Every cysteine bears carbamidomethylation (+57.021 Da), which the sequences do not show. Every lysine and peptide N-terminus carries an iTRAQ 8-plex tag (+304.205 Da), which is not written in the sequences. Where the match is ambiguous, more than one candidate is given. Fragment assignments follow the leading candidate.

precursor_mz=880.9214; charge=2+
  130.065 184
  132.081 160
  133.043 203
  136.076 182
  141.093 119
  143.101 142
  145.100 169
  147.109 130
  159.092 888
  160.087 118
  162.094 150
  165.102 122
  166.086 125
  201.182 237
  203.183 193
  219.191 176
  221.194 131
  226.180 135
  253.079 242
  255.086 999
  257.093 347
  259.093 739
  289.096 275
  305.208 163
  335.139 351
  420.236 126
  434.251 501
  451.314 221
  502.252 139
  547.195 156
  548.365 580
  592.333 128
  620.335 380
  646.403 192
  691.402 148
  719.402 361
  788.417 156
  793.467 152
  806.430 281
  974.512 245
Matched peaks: 159.092 = imm. W, 434.251 = b1, 620.335 = b2, 719.402 = b3, 806.430 = b4, 974.512 = b6, 133.043 = imm. C(cam), 788.417 = b4-H2O, 691.402 = a3, 592.333 = a2, 166.086 = y1
Top candidate: EWVSPAFCQWF, secure
Modifications: only the fixed ones
Elemental formula: C78[13C]7H113N18[15N]O20S
Monoisotopic mass: 1759.8335 Da
Backbone bonds with an ion: 6 of 10
Species: Homo sapiens
Termini: one end was not made by the enzyme

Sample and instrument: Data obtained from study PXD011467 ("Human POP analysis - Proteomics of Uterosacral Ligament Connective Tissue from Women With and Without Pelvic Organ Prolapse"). Biological source: Homo sapiens. Proteolytic enzyme: trypsin. Acquisition was done on Q Exactive.